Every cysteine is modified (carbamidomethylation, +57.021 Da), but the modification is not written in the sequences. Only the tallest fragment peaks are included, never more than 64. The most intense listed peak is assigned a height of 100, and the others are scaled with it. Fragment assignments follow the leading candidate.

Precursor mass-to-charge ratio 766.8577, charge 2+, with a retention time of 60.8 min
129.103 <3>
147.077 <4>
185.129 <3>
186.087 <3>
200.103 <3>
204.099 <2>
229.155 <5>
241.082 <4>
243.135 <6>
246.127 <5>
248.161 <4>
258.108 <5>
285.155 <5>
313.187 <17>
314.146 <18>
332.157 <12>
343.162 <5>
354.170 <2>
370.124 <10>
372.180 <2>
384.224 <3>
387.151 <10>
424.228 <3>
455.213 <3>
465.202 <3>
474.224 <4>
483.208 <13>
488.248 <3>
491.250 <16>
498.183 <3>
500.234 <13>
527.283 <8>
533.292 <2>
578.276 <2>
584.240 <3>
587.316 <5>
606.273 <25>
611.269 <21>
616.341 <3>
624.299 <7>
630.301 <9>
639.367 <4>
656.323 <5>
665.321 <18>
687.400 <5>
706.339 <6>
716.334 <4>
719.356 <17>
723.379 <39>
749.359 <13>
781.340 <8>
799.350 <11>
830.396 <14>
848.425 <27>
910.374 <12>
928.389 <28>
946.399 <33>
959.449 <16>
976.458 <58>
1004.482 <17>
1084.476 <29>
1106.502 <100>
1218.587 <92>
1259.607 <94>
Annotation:
147.077  y2+ +GA
204.099  y3+ +G
332.157  y4+ +Q
488.248  y6+ +GV
587.316  y7+ +V
258.108  b2+ +QE
387.151  b3+ +E
500.234  b4+ +L
946.399  b8+
186.087  y3-H2O+
314.146  y4-H2O+
241.082  b2-NH3+
370.124  b3-NH3+
483.208  b4-NH3+
611.269  b5-H2O+
799.350  b7-H2O+
928.389  b8-H2O+
1084.476  b10-H2O+
285.155  int. GVQ
372.180  int. EEL
384.224  int. VGVQ
Top hit: QEELESTEVGVQGGA, 99%
Mods: none
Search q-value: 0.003
Protein match: EH domain-containing protein 2 (EHD2, Q9NZN4)
Residues: 399-413
Organism: Homo sapiens
Neutral mass: 1531.701 Da
Specificity: one end was not made by the enzyme

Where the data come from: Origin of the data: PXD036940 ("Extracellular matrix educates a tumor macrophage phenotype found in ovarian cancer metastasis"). Sampled organism(s): Homo sapiens. Sample details: clinical group: ovarian cancer metastasis; extract: ECM enrichment, urea solubilization, trypsin digest. Digest: trypsin. MS instrument: Q Exactive.